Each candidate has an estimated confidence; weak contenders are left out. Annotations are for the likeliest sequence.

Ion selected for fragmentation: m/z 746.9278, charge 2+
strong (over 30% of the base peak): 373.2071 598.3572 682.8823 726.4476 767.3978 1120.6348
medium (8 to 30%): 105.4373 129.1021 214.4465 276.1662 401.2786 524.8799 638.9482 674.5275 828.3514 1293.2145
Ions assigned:
y3 +PEK	373.2071
y5 +PK	598.3572
y6 +K	726.4476
b7	767.3978
b10 +KPK	1120.6348
y1-H2O	129.1021
Leading candidate: VPIRDADKPKPEK
ID confidence: fairly high
Chemical formula: C66H113N19O20; Matched intensity: 62%; Backbone bonds with an ion: 3 of 12; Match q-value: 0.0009; Observed mass: 1491.841 Da; Order not shown by the fragments: V1-D7, P9-K10, P11-K13

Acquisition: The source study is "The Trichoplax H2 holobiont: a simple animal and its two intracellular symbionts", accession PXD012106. The specimen is from Trichoplax sp. H2. The sample: material: whole animals. Digestion: trypsin. The measurements used Q Exactive as the mass spectrometer and HCD for fragmentation.